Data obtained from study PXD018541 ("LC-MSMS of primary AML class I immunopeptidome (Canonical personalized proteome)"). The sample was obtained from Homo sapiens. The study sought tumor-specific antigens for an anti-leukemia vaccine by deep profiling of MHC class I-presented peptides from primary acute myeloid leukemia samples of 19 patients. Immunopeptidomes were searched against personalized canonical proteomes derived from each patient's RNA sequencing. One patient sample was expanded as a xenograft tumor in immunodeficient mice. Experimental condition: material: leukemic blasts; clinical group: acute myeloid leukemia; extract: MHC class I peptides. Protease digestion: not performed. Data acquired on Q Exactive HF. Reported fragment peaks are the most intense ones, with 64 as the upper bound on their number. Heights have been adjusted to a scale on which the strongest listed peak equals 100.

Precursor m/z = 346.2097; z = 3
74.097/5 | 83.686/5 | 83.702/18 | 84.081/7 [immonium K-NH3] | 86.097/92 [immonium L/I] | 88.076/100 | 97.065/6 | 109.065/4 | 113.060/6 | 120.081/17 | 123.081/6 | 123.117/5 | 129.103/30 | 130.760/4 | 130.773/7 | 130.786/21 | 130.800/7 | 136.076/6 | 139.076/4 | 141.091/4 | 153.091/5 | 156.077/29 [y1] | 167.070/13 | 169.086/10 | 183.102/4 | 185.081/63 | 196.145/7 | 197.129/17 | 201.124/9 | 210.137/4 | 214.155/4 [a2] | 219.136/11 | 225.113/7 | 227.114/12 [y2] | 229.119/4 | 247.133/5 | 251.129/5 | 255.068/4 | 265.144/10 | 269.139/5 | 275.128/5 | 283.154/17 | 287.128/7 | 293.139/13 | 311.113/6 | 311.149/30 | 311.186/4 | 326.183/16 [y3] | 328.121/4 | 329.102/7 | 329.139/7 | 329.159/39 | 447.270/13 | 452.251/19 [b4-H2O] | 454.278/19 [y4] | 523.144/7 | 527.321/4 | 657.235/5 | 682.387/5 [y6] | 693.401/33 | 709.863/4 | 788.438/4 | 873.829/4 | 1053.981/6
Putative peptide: QLIDIKVAH (prob. 99%)
Modifications: none | Precursor error: -0.4 ppm | Intensity explained: 24% | Bonds covered: 5 of 8 | Precursor neutral mass: 1035.607 Da | Order taken from the database: Q1-I3, D4-I5